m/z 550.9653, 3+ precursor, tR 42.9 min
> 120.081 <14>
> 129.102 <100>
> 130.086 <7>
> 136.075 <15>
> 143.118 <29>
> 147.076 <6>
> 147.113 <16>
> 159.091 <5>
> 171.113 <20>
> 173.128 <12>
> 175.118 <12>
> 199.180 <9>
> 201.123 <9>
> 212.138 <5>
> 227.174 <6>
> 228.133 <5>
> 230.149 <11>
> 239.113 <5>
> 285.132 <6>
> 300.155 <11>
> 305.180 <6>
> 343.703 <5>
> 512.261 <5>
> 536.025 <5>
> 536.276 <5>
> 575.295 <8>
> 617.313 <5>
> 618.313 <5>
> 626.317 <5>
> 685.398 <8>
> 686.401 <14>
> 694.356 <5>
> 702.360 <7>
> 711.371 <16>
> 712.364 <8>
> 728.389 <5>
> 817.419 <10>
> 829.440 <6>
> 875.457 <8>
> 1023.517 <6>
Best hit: TKGIEVGHTFYLGTK (confidence 0.99)
Modifications: none; Chemical formula: C76H119N19O22; Calculated mass: 1649.8777 Da; Mass error: -2.2 ppm; Explained intensity: 56%; Bond coverage: 9 of 14; From protein: Probable proline--tRNA ligase, mitochondrial (PARS2, Q7L3T8); Residues: 302-316; Taxon: Homo sapiens; Measured neutral mass: 1649.874 Da; Stretches of unproven order: T1-K2, G3-I4, E5-V6, G7-H8, F10-Y11
Fragment assignments: 147.11 = y1, 305.18 = y3, 728.39 = y6, 829.44 = y7, 1023.52 = y9, 512.26 = y9(2+), 626.32 = y11(2+), 711.37 = y13(2+), 230.15 = b2, 617.31 = b11(2+), 702.36 = b13(2+), 129.10 = y1-18, 130.09 = y1-17, 201.12 = y4-17(2+), 212.14 = b2-18, 300.16 = internal-GIE, 120.08 = imm F, 136.08 = imm Y

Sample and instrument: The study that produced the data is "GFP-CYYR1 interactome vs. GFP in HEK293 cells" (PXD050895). The material is from Homo sapiens. Recorded for this sample: strain: HEK293; material: cell lysate; extract: GFP-Trap affinity pull-down. Enzyme: trypsin. Spectra were acquired by HCD fragmentation; the instrument was Q Exactive HF-X.